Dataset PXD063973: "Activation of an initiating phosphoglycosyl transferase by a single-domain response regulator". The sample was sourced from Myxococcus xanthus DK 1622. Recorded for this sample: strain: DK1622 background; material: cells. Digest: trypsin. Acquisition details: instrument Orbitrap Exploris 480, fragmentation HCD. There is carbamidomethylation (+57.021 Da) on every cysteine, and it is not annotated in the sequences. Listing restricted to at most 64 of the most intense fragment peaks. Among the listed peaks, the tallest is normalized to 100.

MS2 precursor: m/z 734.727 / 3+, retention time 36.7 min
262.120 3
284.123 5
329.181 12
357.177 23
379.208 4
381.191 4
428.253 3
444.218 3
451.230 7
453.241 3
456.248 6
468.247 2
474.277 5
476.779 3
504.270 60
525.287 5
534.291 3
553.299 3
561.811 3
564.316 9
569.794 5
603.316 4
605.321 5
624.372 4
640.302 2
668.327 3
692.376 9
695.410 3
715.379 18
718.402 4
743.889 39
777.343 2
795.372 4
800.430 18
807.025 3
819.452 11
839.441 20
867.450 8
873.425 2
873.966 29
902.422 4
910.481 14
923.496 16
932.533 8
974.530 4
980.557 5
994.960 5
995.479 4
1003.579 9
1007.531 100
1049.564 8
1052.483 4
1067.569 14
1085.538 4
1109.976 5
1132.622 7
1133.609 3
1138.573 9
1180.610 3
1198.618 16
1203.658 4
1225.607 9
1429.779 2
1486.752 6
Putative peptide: DAGLVFIGPEAEAITLMGNKR
Conf.: 99%
Formula: C97H160N26O30S
Theoretical neutral mass: 2201.1514 Da
Intensity explained: 37%
Source protein: Acetyl-CoA carboxylase, biotin carboxylase (accC, Q1DG58)
Protein's organism: Myxococcus xanthus
Measured neutral mass: 2201.159 Da
Stretches of unproven order: D1-L4, P9-E10, G18-R21
Fragment assignments: {"743.889": "y14 2+", "873.966": "y16 2+", "357.177": "b4", "800.430": "y15 2+", "715.379": "y13 2+", "923.496": "y17 2+", "329.181": "a4", "819.452": "y7", "1003.579": "y9", "932.533": "y8", "1132.622": "y10", "456.248": "b5", "1486.752": "y14", "284.123": "int(GPE)", "605.321": "y5", "474.277": "y4", "718.402": "y6", "603.316": "b6", "1203.658": "y11", "428.253": "a5"}
Probably co-isolated: VKDPALAGDLSMPAFQIFER/3 at m/z 735.72, with y3 451.230, y4 564.316, b6 624.372, y5 692.376, b7 695.410, y6 839.441, y7 910.481, y8 1007.531, b11 1067.569, y9 1138.573, b12 1198.618, y10 1225.607